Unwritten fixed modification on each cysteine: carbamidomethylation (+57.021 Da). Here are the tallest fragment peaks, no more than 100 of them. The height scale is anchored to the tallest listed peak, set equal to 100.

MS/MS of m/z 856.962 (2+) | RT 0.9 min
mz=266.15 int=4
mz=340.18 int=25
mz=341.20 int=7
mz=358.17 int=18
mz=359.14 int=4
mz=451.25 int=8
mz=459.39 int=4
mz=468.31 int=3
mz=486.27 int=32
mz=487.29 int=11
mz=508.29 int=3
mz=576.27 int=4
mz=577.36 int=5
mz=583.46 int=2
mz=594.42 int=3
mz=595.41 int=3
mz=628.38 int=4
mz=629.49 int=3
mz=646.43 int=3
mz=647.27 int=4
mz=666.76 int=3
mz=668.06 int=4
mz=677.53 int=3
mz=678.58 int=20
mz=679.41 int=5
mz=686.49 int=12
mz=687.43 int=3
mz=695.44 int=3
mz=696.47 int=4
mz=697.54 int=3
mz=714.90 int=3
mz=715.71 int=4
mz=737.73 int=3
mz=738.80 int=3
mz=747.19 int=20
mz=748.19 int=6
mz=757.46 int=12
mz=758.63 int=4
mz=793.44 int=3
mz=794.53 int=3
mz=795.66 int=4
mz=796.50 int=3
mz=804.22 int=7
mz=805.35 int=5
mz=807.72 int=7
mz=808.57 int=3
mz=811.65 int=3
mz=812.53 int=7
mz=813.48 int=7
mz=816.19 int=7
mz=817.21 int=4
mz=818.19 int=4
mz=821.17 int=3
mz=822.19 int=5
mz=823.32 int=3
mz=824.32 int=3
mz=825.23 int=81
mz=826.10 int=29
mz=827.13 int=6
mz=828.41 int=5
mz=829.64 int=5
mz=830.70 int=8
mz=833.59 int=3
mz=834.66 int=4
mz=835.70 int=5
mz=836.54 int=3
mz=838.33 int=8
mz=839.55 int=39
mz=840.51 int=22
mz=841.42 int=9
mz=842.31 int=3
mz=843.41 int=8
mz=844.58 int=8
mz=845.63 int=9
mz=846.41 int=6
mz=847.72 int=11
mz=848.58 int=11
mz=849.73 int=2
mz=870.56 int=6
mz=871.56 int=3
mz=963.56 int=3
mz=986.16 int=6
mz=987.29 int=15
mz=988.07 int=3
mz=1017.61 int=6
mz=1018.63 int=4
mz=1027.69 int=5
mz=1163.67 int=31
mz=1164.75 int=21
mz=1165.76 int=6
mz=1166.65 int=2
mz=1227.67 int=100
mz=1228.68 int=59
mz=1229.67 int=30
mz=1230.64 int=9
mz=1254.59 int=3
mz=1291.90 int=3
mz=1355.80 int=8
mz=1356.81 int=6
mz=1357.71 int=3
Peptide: GYHKPIM[+15.9949]LAGGIGNIR (confidence 99%)
Explained intensity: 40%
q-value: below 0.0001
Matched peaks: 1227.67 = y12+; 1228.68 = y12+ iso1; 486.27 = b4+; 340.18 = b3-H2O+; 747.19 = y14++; 678.58 = y13++; 358.17 = b3+; 686.49 = y7+; 757.46 = y8+; 487.29 = b4+ iso1; 1355.80 = y13+; 843.41 = b7+; 870.56 = y9+; 1356.81 = y13+ iso1; 1017.61 = y10+; 1027.69 = b9+; 359.14 = b3+ iso1; 459.39 = y4+; 1018.63 = y10+ iso1; 696.47 = b6+; 758.63 = y8+ iso1; 468.31 = b4-H2O+; 1254.59 = b12+; 687.43 = y7+ iso1; 871.56 = y9+ iso1; 583.46 = b5+

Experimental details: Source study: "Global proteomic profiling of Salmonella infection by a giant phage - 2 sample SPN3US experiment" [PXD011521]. Peptides were generated by digestion with trypsin. Instrument used: LTQ Orbitrap Velos. Expect fragment mass errors of up to 0.5 m/z.